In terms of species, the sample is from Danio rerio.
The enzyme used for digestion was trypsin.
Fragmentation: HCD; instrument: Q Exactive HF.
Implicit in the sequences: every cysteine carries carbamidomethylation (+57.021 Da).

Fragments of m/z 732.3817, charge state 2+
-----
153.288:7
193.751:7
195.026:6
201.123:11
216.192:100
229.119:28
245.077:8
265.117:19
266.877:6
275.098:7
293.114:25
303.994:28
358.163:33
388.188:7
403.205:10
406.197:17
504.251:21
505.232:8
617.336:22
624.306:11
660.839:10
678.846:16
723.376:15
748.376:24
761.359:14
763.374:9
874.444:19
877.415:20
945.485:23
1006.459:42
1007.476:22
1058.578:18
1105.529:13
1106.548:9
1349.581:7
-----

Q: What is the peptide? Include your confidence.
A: EYIIALHMTSTGK
Estimated probability: 99%

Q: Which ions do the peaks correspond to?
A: 265.117 [a2+], 275.098 [b2-H2O+], 293.114 [b2+], 388.188 [b3-H2O+], 406.197 [b3+], 624.306 [y6+], 723.376 [precursor-H2O++], 761.359 [y7+], 874.444 [y8+], 945.485 [y9+], 1058.578 [y10+]
Further peaks fit a co-eluting peptide: IDEVEEMLTNNR/2 at m/z 731.85, with 229.119 [b2+], 358.163 [b3+], 403.205 [y3+], 504.251 [y4+], 617.336 [y5+], 748.376 [y6+], 877.415 [y7+], 1006.459 [y8+], 1105.529 [y9+]